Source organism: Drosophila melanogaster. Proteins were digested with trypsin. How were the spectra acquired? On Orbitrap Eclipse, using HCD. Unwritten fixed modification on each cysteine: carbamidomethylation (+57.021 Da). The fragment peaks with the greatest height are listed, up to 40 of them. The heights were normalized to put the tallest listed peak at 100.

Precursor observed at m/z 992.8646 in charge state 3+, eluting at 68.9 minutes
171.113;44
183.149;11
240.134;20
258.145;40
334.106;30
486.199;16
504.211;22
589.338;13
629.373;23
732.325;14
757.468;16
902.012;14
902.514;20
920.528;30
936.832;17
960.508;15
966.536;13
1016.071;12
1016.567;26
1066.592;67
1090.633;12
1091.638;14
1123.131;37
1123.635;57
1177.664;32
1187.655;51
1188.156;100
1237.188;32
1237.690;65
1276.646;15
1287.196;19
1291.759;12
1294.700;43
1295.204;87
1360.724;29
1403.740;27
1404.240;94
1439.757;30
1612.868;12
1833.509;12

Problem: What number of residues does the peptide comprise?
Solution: Residue count: 27.

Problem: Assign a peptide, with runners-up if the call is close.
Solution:
- VASMDVELTVEERNLLSVAYKNVIGAR (confidence 99%)

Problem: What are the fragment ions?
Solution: b2 (171.113), b3-H2O (240.134), b3 (258.145), int(SMD) (334.106), b5-H2O (486.199), b5 (504.211), y11^2 (589.338), y6 (629.373), b7 (732.325), y7 (757.468), y16^2 (902.012), y16^2 iso1 (902.514), y8 (920.528), y17^2 (966.536), y18^2 (1016.071), y18^2 iso1 (1016.567), y19^2 (1066.592), y10 (1090.633), y10 iso1 (1091.638), y20^2 (1123.131), y20^2 iso1 (1123.635), y11 (1177.664), y21^2 (1187.655), y21^2 iso1 (1188.156), y22^2 (1237.188), y22^2 iso1 (1237.690), y23^2 (1294.700), y23^2 iso1 (1295.204), y25^2 (1403.740)

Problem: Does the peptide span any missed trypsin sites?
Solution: 2 (after R13 and K21).

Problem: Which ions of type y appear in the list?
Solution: y6, y7, y8, y10, y11, y16, y17, y18, y19, y20, y21, y22, y23 and y25.